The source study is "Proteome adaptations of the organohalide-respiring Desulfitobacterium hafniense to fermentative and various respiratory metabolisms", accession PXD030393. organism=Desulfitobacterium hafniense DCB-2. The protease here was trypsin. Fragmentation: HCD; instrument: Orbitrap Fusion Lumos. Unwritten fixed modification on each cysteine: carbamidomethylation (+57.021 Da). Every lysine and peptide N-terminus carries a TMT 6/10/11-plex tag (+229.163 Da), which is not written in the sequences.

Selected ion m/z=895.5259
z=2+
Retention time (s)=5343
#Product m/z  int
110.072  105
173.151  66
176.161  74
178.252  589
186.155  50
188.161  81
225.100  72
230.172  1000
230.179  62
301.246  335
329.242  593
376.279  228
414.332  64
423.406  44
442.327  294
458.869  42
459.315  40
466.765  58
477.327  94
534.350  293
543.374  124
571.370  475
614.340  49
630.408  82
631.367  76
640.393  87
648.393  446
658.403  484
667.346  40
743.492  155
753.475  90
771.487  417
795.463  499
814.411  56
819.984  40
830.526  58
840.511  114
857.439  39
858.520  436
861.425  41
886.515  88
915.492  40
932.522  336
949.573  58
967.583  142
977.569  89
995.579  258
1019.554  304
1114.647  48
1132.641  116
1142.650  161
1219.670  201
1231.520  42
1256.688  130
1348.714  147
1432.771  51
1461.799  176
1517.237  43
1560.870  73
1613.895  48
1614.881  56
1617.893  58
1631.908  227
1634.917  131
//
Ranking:
* VLESLSHFNGTK | 99%
Modified residues: only the fixed ones
Elemental formula: C75[13C]8H134N18[15N]2O23
Error: +13.0 ppm
Share of listed intensity explained: 81%
Bonds covered: 11 of 11
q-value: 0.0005
Residues the ladder does not order: none
Marked peaks:
cleaved tag	230.172
b1	329.242
y5	795.463
b4	658.403
b3	571.370
y4	648.393
b6	858.520
b5	771.487
y6	932.522
a1	301.246
y7	1019.554
b2	442.327
y3	534.350
b7	995.579
y1	376.279
y9	1219.670
y11	1461.799
b8	1142.650
a5	743.492
y10	1348.714
a7	967.583
b9	1256.688
a3	543.374
y8	1132.641
b6-H2O	840.511
imm H	110.072
y2	477.327
b5-H2O	753.475
b7-H2O	977.569
precursor-H2O++	886.515
b4-H2O	640.393
a4	630.408
y4-NH3	631.367
int. SH	225.100
a2	414.332
a6	830.526
y6++	466.765
y2-H2O	459.315
y6-NH3	915.492